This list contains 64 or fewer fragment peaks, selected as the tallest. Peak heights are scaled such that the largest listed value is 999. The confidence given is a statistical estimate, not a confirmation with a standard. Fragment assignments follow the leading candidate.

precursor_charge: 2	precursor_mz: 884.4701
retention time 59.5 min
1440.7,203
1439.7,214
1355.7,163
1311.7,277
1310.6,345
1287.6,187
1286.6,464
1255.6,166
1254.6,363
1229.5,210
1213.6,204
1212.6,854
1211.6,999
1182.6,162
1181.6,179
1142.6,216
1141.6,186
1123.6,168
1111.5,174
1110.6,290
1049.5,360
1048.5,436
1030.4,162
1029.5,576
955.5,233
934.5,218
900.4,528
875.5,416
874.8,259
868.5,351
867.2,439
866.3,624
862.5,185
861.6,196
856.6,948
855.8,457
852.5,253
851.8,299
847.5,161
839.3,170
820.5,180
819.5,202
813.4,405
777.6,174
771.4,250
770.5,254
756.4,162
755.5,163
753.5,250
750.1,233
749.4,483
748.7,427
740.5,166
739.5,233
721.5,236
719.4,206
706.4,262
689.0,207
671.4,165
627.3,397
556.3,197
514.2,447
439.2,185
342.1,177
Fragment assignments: 1029.5 y9 | 900.4 y8 | 1286.6 y12 | 514.2 y5 | 875.5 parent-H2O^2+ | 813.4 y7 | 627.3 y6 | 1254.6 b12 | 868.5 b9 | 721.5 b8-H2O | 955.5 b10 | 739.5 b8 | 1142.6 y10 | 1229.5 y11 | 1287.6 y12 isotope | 1141.6 b11 | 342.1 y3 | 1123.6 b11-H2O | 1255.6 b12 isotope | 1355.7 b13 | 1030.4 y9 isotope
Plausible peptides:
#1 ALLALGSLESWITAGEH (prob. 99%)
Calculated mass: 1766.9203 Da | Matched intensity: 32% | Observed mass: 1766.926 Da | Cleavage: one end was not made by the enzyme | Residues whose order the peaks leave open: A1-L5, G15-H17

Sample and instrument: Experimental condition: run type: standard; material: synthetic tryptic peptide pool. Which instrument and fragmentation? Orbitrap Fusion ETD and CID. Low-resolution MS/MS; allow 0.5 m/z on fragment masses. Origin: chemical peptide synthesis.